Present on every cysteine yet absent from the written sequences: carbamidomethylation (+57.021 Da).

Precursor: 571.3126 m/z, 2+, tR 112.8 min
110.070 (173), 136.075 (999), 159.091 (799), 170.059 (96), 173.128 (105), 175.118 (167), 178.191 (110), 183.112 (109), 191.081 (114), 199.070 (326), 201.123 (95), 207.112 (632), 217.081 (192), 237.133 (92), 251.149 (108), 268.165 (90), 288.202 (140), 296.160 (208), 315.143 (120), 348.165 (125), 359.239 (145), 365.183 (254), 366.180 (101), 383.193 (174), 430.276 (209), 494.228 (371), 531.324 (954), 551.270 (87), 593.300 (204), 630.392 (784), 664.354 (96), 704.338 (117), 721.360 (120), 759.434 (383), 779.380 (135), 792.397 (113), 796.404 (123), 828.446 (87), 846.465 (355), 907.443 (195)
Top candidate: (pyro)-QALSEVTAALR (confidence 0.99)
Monoisotopic mass: 1140.6139 Da | Explained intensity: 52% | Bonds covered: 8 of 10 | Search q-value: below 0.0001 | Observed mass: 1140.611 Da
Ions assigned: 175.118 (y1) | 288.202 (y2) | 359.239 (y3) | 430.276 (y4) | 531.324 (y5) | 630.392 (y6) | 759.434 (y7) | 846.465 (y8) | 296.160 (b3) | 383.193 (b4) | 365.183 (b4-H2O) | 494.228 (b5-H2O) | 268.165 (a3) | 173.128 (int(LS-CO)) | 183.112 (int(LS-H2O)) | 199.070 (int(SE-H2O)) | 201.123 (int(LS)) | 217.081 (int(SE))

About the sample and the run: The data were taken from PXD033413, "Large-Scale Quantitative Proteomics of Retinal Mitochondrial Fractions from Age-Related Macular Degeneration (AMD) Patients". Origin (species): Homo sapiens. The sample: material: retinal pigment epithelium, organelle-enriched fraction; clinical group: early AMD (Minnesota Grading System stage 2). The protease here was trypsin. Mass spectrometer: Orbitrap Fusion Lumos.